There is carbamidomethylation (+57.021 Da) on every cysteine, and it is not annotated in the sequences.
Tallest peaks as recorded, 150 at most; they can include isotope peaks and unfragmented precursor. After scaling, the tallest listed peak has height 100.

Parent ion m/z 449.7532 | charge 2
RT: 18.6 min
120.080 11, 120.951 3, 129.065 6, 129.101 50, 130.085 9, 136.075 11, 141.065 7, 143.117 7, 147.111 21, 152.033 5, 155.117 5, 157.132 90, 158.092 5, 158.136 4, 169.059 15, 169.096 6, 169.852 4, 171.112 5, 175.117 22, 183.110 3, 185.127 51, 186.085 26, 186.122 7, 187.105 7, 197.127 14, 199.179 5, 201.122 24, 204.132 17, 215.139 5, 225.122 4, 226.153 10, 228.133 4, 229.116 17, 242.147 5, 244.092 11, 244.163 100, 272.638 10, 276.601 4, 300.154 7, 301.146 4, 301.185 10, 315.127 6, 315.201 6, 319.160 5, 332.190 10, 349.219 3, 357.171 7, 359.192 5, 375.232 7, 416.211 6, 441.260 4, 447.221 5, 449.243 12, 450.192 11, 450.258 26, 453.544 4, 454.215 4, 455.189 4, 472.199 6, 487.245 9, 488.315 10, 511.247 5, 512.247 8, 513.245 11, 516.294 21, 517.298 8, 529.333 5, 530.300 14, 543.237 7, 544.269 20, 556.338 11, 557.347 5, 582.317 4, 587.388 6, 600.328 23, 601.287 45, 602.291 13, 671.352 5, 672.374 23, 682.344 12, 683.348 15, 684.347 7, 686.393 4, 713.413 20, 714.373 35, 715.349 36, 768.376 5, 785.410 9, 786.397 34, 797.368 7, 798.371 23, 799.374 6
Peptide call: GQILADGPK
Match probability: 99%
Modified residues: none
Chemical formula: C39H67N11O13
Calculated monoisotopic mass: 897.4920 Da
Explained intensity: 27%
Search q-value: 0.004
Residues the ladder does not order: G1-Q2
Matched peaks:
mz,ion
129.101,y1-H2O
130.085,y1-NH3
147.111,y1
158.092,a2
169.059,b2-NH3
186.085,b2
226.153,y2-H2O
244.092,int(ADG)
244.163,y2
300.154,int(LAD)
301.185,y3
357.171,int(LADG)
416.211,y4
487.245,y5
582.317,y6-H2O
600.328,y6
713.413,y7

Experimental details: Protease: trypsin. The fragmentation method was HCD, and the measurements were made on Orbitrap Exploris 480.